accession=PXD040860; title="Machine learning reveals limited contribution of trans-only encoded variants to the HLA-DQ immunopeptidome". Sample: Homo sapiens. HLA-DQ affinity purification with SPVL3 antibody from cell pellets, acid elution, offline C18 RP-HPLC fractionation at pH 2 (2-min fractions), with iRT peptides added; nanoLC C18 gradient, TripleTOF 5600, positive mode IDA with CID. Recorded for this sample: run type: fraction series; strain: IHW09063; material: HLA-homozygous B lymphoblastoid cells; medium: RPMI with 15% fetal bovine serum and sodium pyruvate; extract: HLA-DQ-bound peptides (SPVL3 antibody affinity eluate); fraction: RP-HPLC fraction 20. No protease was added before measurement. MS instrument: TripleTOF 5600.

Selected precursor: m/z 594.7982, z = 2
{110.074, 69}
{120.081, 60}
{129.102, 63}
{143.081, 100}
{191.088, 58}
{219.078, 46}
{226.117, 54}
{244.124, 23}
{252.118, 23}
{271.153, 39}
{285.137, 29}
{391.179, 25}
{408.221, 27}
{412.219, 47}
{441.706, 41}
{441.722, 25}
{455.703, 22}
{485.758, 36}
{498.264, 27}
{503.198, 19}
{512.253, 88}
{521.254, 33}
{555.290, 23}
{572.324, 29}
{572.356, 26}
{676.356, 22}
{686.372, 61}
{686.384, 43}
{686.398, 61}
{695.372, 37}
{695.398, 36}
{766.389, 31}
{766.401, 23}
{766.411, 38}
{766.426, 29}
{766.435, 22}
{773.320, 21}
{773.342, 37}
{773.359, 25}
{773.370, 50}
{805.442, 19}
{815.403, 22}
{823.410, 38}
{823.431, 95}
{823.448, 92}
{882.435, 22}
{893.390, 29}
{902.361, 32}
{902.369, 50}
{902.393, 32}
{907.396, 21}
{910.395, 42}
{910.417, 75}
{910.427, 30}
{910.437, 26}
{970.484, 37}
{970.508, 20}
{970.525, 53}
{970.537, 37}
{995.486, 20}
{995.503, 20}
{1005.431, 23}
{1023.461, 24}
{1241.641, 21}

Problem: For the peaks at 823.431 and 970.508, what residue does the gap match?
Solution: The distance between the peaks is 147.077, which fits the residue mass of phenylalanine (F), 147.068.

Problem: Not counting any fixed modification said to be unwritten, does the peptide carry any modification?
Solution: No, nothing to report.

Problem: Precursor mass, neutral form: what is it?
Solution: 1187.582 Da, the result of (m/z minus 1.00728) times 2.

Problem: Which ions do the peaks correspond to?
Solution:
  823.431 y6
  512.253 b8 2+
  910.417 b7
  110.074 imm. H
  686.372 y5
  120.081 imm. F
  191.088 a2
  412.219 y6 2+
  219.078 b2
  485.758 y7 2+
  572.324 y4
  893.390 b7-NH3
  773.359 b6
  1023.461 b8
  555.290 y4-NH3
  455.703 b7 2+
  995.503 a8
  970.508 y7
  503.198 b4

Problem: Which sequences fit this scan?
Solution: SMFHNRHLF - 0.99

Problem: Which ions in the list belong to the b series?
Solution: b2, b4, b6, b7 and b8.

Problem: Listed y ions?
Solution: y4, y5, y6 and y7.

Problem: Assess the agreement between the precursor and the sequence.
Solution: The calculated m/z comes out at 594.7902, for an error of +13.5 ppm.